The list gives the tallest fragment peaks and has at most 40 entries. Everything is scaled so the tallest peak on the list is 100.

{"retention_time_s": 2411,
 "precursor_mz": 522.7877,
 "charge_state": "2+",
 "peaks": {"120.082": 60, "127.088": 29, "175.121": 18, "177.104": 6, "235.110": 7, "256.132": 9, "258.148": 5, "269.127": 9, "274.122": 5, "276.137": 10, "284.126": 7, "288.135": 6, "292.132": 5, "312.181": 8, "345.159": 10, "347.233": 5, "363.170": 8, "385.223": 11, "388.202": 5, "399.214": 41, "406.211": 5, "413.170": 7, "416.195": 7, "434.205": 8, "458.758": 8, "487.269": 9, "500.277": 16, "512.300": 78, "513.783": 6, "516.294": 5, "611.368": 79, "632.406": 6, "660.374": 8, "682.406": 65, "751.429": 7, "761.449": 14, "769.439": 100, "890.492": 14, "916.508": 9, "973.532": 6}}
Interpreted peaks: 175.121 y1 +R, 312.181 y2 +H, 399.214 y3 +S, 512.300 y4 +I, 611.368 y5 +V, 682.406 y6 +A, 769.439 y7 +S, 385.223 y7++, 916.508 y8 +F, 458.758 y8++, 973.532 y9 +G, 487.269 y9++, 276.137 b3 +AGF, 363.170 b4 +S, 434.205 b5 +A, 751.429 y7-H2O, 345.159 b4-H2O, 416.195 b5-H2O, 406.211 a5, 513.783 parent-H2O++, 235.110 int FS, 258.148 int SAV, 274.122 int GFS-H2O, 292.132 int GFS, 120.082 immonium F
Top hit: AGFSAVISHR
Posterior probability: 99%
Mods: none
Theoretical neutral mass: 1043.5512 Da
Intensity explained: 80%
Cleavages seen: 9 of 9
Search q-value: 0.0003
Neutral mass: 1043.561 Da

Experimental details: Peptides were generated by digestion with trypsin. Peptides were fragmented with HCD and the spectra were recorded on Orbitrap Fusion Lumos.